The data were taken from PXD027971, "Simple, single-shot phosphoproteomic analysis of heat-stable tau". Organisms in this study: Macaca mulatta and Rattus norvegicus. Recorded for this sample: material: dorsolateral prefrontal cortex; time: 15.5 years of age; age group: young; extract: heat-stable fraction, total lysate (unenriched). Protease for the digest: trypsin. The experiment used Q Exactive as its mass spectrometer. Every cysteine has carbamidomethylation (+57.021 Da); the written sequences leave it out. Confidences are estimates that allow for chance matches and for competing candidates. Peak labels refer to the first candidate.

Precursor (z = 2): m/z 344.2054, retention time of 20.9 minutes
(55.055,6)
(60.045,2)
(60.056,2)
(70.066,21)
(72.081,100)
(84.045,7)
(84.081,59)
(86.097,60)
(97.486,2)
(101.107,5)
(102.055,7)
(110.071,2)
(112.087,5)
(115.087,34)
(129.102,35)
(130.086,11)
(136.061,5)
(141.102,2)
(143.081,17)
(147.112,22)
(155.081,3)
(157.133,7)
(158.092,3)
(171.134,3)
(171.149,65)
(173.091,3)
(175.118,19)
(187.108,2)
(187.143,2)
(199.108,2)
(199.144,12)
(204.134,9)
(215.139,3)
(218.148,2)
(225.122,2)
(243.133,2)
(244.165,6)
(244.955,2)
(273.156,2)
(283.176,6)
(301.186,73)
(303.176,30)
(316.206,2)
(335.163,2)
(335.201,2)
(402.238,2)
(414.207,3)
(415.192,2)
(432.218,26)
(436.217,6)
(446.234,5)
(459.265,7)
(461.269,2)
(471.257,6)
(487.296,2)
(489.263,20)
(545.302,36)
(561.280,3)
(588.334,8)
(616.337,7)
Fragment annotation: [(147.112, "y1"), (204.134, "y2"), (301.186, "y3"), (402.238, "y4"), (489.263, "y5"), (588.334, "y6"), (199.144, "b2"), (129.102, "y1-H2O"), (130.086, "y1-NH3"), (187.108, "y2-NH3"), (283.176, "y3-H2O"), (471.257, "y5-H2O"), (171.149, "a2"), (335.201, "precursor-H2O++"), (155.081, "int PG"), (199.108, "int TP"), (60.045, "immonium S"), (70.066, "immonium P"), (72.081, "immonium V"), (84.081, "immonium K-NH3"), (101.107, "immonium K")]
Proposed peptide: VVSTPGK
Match probability: 99%
Monoisotopic mass: 686.3963 Da; Matched intensity: 58%; Bond coverage: 6 of 6; Protein's organism: Macaca mulatta; Measured neutral mass: 686.396 Da